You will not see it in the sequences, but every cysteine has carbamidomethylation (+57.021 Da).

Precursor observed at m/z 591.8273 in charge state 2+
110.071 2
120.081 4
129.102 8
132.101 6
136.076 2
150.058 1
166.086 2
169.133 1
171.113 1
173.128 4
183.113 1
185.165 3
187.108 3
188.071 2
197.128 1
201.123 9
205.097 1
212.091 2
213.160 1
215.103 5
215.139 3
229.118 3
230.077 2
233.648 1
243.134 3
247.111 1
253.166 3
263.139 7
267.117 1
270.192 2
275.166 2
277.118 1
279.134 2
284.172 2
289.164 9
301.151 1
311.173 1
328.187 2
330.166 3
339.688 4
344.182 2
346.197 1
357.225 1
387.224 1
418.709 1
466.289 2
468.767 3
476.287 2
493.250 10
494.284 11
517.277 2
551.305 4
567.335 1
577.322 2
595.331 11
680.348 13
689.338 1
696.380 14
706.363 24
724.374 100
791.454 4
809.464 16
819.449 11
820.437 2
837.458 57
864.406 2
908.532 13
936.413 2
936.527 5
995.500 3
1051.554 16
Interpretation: IRSHTELVDL (0.99)
Theoretical neutral mass: 1181.6404 Da
Precursor mass error: -0.3 ppm
Cleavages seen: 8 of 9
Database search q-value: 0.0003
Taxon: Caenorhabditis elegans
Identified fragments:
- immonium H, 110.071
- y1, 132.101
- LV-CO internal, 185.165
- VD-CO internal, 187.108
- LV internal, 213.160
- VD internal, 215.103
- EL-CO internal, 215.139
- y2-H2O, 229.118
- EL internal, 243.134
- b2-NH3, 253.166
- b2, 270.192
- b5-H2O++, 289.164
- y3-H2O, 328.187
- TEL internal, 344.182
- y3, 346.197
- b3, 357.225
- a4, 466.289
- b8++, 468.767
- b4, 494.284
- b9-H2O++, 517.277
- a5, 567.335
- b5-H2O, 577.322
- b5, 595.331
- a6, 696.380
- b6-H2O, 706.363
- b6, 724.374
- a7, 809.464
- b7-H2O, 819.449
- b7-NH3, 820.437
- b7, 837.458
- a8, 908.532
- b8, 936.527
- b9, 1051.554

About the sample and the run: Sample species: Caenorhabditis elegans. The study asks whether the disordered C-terminal domain of the synaptonemal complex protein SYP-4 carries phosphorylation sites that regulate meiotic crossovers in C. elegans. HA-tagged SYP-4 was immunoprecipitated from meiotic nuclei of synchronised young adults (three biological replicates; two trypsin-digested, one chymotrypsin-digested) and analysed for phosphosites. There are no treatment or genotype comparisons. enzyme=chymotrypsin.